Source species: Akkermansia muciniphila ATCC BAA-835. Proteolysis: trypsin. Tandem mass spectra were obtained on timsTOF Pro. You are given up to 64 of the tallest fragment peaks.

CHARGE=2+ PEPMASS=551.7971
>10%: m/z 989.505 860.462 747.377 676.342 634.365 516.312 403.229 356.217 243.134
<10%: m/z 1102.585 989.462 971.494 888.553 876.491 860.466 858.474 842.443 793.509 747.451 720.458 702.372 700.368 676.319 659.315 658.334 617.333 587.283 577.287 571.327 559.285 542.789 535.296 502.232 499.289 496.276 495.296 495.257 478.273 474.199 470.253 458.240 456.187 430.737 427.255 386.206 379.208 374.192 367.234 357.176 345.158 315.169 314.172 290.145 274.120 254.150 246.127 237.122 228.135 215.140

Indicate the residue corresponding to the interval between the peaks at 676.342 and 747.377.
The interval measures 71.035 and matches alanine (A), residue mass 71.037.

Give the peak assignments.
747.377 (y6) | 676.342 (y5) | 989.505 (y8) | 243.134 (b2) | 516.312 (y4) | 356.217 (b3) | 403.229 (y3) | 215.140 (a2) | 1102.585 (parent) | 860.466 (y7) | 345.158 (internal LAC(+57.02)) | 971.494 (y8-H2O) | 290.145 (y2) | 659.315 (y5-NH3) | 427.255 (b4) | 587.283 (b5) | 430.737 (y7^2) | 542.789 (parent-H2O^2) | 700.368 (b6) | 474.199 (internal ELAC(+57.02)) | 386.206 (y3-NH3) | 495.257 (y8^2) | 246.127 (internal C(+57.02)L-CO) | 658.334 (y5-H2O) | 499.289 (y4-NH3) | 559.285 (a5) | 374.192 (y6^2) | 502.232 (internal C(+57.02)LID) | 274.120 (internal C(+57.02)L) | 314.172 (internal ELA) | 458.240 (internal LAC(+57.02)L)

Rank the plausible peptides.
  IELAC(+57.02)LIDR: confident, 99%
Probably co-isolated: NLEIVGVGFR, 2+, precursor 552.31. Ions: 228.135 (b2) | 357.176 (b3) | 379.208 (y3) | 478.273 (y4) | 535.296 (y5) | 634.365 (y6) | 747.451 (y7) | 876.491 (y8)